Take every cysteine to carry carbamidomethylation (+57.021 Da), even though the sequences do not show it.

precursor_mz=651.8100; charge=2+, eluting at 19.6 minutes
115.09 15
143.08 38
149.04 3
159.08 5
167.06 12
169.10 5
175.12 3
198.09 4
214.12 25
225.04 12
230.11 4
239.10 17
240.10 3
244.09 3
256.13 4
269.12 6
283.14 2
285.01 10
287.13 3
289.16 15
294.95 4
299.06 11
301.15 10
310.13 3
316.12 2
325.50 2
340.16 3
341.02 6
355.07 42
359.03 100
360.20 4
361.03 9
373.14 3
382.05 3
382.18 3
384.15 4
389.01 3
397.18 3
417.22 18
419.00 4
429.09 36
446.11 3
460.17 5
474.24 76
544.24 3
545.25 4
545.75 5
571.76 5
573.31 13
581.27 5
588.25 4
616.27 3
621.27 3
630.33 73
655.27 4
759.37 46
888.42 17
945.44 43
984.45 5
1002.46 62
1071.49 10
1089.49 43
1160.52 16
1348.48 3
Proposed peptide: AAASGGEEGVGGAGGR
Conf.: 0.99
Mods: none | Formula: C50H83N19O22 | Precursor mass error: +7.2 ppm | Explained intensity: 63% | Cleavages seen: 13 of 15 | From protein: Exocyst complex component 8 (EXOC8, Q8IYI6) | Taxon: Homo sapiens | Precursor neutral mass: 1301.605 Da | Order taken from the database: none
Assigned peaks: 115.09 a2, 143.08 b2, 159.08 internal-AS, 175.12 y1, 214.12 b3, 230.11 internal-AAS, 244.09 internal-GGE, 283.14 b4-H2O, 287.13 internal-AASG, 289.16 y3, 301.15 b4, 316.12 internal-GEE, 340.16 b5-H2O, 360.20 y4, 373.14 internal-GGEE, 397.18 b6-H2O, 417.22 y5, 474.24 y6, 544.24 b7, 545.25 y13^2, 545.75 y13^2 13C, 571.76 y14-H2O^2, 573.31 y7, 630.33 y8, 655.27 b8-H2O, 759.37 y9, 888.42 y10, 945.44 y11, 984.45 y12-H2O, 1002.46 y12, 1089.49 y13, 1160.52 y14

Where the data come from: This sample is of Homo sapiens origin. Peptide fragmentation: HCD.